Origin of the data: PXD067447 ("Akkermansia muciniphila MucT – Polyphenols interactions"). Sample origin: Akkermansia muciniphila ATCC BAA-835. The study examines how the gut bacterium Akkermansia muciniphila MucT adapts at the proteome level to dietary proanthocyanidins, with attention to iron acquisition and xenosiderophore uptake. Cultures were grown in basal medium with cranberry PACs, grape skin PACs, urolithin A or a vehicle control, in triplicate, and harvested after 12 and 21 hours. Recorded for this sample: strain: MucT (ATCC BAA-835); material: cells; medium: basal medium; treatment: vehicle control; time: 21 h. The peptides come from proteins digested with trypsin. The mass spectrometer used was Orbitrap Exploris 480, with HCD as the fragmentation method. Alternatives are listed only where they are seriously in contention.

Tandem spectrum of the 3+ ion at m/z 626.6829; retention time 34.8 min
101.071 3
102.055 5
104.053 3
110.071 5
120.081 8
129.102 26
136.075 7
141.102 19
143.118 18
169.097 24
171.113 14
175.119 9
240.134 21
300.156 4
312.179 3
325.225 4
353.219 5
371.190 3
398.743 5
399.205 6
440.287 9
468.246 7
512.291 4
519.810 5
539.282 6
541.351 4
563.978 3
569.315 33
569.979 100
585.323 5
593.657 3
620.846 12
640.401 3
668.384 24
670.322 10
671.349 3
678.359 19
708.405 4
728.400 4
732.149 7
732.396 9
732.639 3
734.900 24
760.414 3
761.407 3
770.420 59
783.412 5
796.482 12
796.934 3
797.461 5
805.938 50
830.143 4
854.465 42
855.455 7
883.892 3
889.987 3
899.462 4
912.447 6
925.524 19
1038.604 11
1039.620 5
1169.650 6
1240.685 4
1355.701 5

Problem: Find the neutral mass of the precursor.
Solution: 1877.027 Da; that is (m/z − 1.00728) times 3.

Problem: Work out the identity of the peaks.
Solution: immonium E at 102.055, immonium M at 104.053, immonium H at 110.071, int(AP-CO) at 141.102, a2 at 143.118, int(AP) at 169.097, b2 at 171.113, y1 at 175.119, int(APA) at 240.134, int(ALD) at 300.156, y2 at 312.179, int(PAAL) at 353.219, int(AALD) at 371.190, y7²⁺ at 398.743, int(PAALD) at 468.246, y4 at 512.291, y9²⁺ at 519.810, int(PAALDA) at 539.282, y5 at 569.315, y16³⁺ at 569.979, y10²⁺ at 585.323, y17³⁺ at 593.657, y11²⁺ at 620.846, y6 at 668.384, y12²⁺ at 678.359, y13²⁺ at 734.900, y14-H2O²⁺ at 761.407, y14²⁺ at 770.420, y7 at 796.482, y15-H2O²⁺ at 796.934, y15²⁺ at 805.938, y16²⁺ at 854.465, y17²⁺ at 889.987, y8 at 925.524, y9 at 1038.604, y10 at 1169.650, y11 at 1240.685, y12 at 1355.701

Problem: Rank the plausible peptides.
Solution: VAPAALDAMIEKVGLSHR, 0.99